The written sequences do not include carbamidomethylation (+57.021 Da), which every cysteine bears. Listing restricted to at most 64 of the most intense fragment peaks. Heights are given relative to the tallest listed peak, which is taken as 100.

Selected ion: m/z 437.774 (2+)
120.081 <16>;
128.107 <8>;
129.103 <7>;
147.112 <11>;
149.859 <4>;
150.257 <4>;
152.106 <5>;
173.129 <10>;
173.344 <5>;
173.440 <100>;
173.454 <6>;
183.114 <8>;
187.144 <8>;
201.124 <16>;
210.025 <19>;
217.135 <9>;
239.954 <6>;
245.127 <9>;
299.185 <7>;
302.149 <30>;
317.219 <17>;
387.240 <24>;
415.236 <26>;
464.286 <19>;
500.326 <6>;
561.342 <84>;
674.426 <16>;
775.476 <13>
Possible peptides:
* VTIPFGIK (prob. 0.99)
PTMs: none
Molecular formula: C43H71N9O10
Matched intensity: 59%
Bonds covered: 6 of 7
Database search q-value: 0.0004
Protein match: Tip-associated protein (Nxf3, Q4ZGD9)
Residues: 105-112
Species: Mus musculus
Neutral mass: 873.533 Da
Order taken from the database: G6-I7
Peak labels:
| m/z | ion |
|---|---|
| 120.08 | Imm-F |
| 129.10 | y1-H2O |
| 147.11 | y1 |
| 173.13 | a2 |
| 183.11 | b2-H2O |
| 201.12 | b2 |
| 217.14 | int. PF-CO |
| 245.13 | int. PF |
| 302.15 | int. PFG |
| 317.22 | y3 |
| 415.24 | int. IPFG |
| 464.29 | y4 |
| 561.34 | y5 |
| 674.43 | y6 |
| 775.48 | y7 |

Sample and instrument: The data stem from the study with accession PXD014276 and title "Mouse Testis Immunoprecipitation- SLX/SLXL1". The origin of the sample is Mus musculus. The sample: material: testis lysate; treatment: SLX/SLXL1 antibody immunoprecipitation. Proteins were subjected to digestion with trypsin. Ion dissociation was performed by HCD.